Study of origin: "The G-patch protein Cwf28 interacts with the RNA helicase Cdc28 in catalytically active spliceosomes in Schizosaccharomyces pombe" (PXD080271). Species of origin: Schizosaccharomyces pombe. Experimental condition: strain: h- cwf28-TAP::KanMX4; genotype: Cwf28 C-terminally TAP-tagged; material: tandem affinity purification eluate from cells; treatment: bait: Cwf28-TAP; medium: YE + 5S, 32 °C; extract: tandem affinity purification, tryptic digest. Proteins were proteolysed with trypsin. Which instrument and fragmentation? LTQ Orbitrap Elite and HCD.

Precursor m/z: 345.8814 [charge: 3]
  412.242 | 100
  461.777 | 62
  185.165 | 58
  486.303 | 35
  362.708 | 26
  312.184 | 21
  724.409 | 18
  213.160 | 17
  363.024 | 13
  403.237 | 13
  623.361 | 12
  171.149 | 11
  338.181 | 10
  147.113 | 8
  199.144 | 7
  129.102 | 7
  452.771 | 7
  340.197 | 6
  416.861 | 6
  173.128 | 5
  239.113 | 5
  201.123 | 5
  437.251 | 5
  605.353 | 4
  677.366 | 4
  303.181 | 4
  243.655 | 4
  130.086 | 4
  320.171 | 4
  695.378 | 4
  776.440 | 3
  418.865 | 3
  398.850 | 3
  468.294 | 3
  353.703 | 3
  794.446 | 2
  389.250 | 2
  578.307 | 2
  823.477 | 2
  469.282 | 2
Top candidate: LVVTHPNKK
Confidence: 0.99
Chemical formula: C47H82N14O12; Explained intensity: 90%; Cleavages seen: 7 of 8; Precursor neutral mass: 1034.622 Da; Residues whose order the peaks leave open: N7-K8
Peak labels: [(129.102, "y_1-H2O"), (130.086, "y_1-NH3"), (147.113, "y_1"), (171.149, "int(VV-CO)"), (173.128, "int(VT-CO)"), (185.165, "a_2"), (199.144, "int(VV)"), (201.123, "int(VT)"), (213.160, "b_2"), (239.113, "int(TH)"), (243.655, "y_4++"), (312.184, "y_5++"), (320.171, "int(VTH-H2O)"), (338.181, "int(VTH)"), (340.197, "int(PNK)"), (353.703, "y_6-H2O++"), (362.708, "y_6++"), (389.250, "y_3"), (403.237, "y_7-H2O++"), (412.242, "y_7++"), (437.251, "int(VVTH)"), (452.771, "y_8-H2O++"), (461.777, "y_8++"), (468.294, "y_4-H2O"), (486.303, "y_4"), (623.361, "y_5"), (724.409, "y_6"), (823.477, "y_7")]